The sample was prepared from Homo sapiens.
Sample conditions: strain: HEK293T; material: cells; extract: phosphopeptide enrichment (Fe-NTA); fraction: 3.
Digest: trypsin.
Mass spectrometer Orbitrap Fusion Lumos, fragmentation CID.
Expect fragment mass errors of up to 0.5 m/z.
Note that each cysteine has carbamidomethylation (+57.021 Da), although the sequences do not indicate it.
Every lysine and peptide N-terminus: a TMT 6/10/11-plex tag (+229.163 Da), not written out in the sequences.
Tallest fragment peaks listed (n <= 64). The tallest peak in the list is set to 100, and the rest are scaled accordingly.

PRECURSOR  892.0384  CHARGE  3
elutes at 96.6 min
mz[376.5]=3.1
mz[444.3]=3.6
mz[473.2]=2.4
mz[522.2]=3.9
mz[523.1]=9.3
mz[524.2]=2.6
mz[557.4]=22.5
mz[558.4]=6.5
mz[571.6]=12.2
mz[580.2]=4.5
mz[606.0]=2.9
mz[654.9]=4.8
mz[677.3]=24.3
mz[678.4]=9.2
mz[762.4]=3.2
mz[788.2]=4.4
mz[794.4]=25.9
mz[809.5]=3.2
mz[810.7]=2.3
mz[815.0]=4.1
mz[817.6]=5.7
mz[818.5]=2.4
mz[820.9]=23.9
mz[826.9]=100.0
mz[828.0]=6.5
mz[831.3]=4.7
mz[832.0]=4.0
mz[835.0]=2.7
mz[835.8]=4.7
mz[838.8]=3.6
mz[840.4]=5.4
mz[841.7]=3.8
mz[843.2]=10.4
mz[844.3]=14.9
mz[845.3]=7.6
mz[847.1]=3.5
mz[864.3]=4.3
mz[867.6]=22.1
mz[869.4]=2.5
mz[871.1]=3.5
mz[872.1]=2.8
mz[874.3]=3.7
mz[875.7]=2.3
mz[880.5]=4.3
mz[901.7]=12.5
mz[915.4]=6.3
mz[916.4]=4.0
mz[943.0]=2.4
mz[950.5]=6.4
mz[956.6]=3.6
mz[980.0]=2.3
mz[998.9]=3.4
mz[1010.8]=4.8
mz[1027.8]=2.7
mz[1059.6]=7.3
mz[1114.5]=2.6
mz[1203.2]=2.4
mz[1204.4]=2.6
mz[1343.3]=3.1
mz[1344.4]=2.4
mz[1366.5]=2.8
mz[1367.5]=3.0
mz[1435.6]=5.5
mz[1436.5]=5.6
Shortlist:
#1 TLLPWDS[+79.9663]DES[+79.9663]PEAS[+79.9663]PGPPGPR	highly likely
Formula: C105[13C]4H168N26[15N]O45P3
Theoretical neutral mass: 2673.1005 Da
Error: -2.7 ppm
Share of listed intensity explained: 36%
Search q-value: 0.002
Protein: Histone-lysine N-methyltransferase 2B (KMT2B, Q9UMN6)
Protein positions: 1026-1046
Ions assigned:
444.3 → b2
522.2 → y11-H3PO4^2
523.1 → y10^2 or y5
557.4 → b3
558.4 → b3+i
571.6 → y11^2
580.2 → y6
654.9 → y12^2
677.3 → y7
678.4 → y7+i
831.3 → b12-H3PO4^2
840.4 → b5
844.3 → y8
845.3 → y8+i
915.4 → y9
916.4 → y9+i
950.5 → b14-H3PO4^2
998.9 → b15-H3PO4^2
1059.6 → y18^2
1366.5 → b9
1367.5 → b9+i
1435.6 → b10-H3PO4
1436.5 → b10-H3PO4+i